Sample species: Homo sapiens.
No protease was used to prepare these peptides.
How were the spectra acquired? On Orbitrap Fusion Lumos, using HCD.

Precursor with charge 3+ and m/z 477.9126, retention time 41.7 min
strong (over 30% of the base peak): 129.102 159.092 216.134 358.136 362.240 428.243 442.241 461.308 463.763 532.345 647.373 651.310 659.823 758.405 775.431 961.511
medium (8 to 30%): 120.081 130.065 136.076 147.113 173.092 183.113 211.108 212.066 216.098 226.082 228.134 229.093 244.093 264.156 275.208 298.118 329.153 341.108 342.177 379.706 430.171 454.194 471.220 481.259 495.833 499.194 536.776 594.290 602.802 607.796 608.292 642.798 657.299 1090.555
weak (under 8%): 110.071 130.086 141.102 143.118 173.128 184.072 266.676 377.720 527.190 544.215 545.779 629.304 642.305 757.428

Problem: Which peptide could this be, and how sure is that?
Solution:
1. INNEWQDAVSKK - 99%

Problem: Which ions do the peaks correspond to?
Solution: 147.11 [y1], 275.21 [y2], 362.24 [y3], 461.31 [y4], 532.35 [y5], 266.68 [y5^2+], 647.37 [y6], 775.43 [y7], 961.51 [y8], 481.26 [y8^2+], 1090.56 [y9], 545.78 [y9^2+], 602.80 [y10^2+], 659.82 [y11^2+], 228.13 [b2], 342.18 [b3], 471.22 [b4], 657.30 [b5], 129.10 [y1-H2O], 130.09 [y1-NH3], 758.41 [y7-NH3], 379.71 [y7-NH3^2+], 536.78 [y9-H2O^2+], 594.29 [y10-NH3^2+], 651.31 [y11-NH3^2+], 211.11 [b2-NH3], 454.19 [b4-NH3], 629.30 [a5], 216.10 [NE-CO internal], 216.13 [SK internal], 226.08 [NE-H2O internal], 229.09 [NN internal], 244.09 [NE internal], 358.14 [NNE internal], 430.17 [NEW internal], 544.22 [NNEW internal], 159.09 [imm. W]

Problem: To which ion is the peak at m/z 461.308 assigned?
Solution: m/z 461.308 represents y4, namely the last 4 residues (VSKK), charge 1+.

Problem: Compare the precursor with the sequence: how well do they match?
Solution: The error is +0.4 ppm, given a calculated m/z of 477.9124.

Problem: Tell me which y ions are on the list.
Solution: y1, y2, y3, y4, y5, y6, y7, y8, y9, y10 and y11.